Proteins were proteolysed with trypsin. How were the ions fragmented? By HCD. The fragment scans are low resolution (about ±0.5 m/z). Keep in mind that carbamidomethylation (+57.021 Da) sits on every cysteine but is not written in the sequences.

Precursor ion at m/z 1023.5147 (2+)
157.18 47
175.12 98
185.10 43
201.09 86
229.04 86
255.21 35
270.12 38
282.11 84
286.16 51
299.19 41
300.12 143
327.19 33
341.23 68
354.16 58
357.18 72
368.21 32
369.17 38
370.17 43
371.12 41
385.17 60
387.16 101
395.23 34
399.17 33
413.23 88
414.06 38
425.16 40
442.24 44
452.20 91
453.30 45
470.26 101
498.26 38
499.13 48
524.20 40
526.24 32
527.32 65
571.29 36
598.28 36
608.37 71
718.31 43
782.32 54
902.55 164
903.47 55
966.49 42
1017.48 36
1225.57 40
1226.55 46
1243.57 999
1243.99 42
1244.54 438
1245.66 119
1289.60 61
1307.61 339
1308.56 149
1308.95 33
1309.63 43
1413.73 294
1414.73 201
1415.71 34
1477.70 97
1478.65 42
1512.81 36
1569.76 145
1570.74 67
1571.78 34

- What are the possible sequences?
  EVALGVGIPEDAIFTM(+15.99)PDR
How sure: 99%
Lower-ranked matches: none close

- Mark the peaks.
  157.18 y_1-H2O
175.12 y_1
201.09 a_2
229.04 b_2
282.11 b_3-H2O
300.12 b_3
369.17 y_3-H2O
370.17 y_3-NH3
385.17 a_4
387.16 y_3
395.23 b_4-H2O
413.23 b_4
442.24 a_5
452.20 b_5-H2O
470.26 b_5
598.28 a_7
608.37 b_7-H2O
782.32 y_6
966.49 y_8
1289.60 y_11-H2O
1307.61 y_11
1308.56 y_11 isotope
1477.70 y_13
1478.65 y_13 isotope
1512.81 b_15

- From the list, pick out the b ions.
  b2, b3, b4, b5 and b15.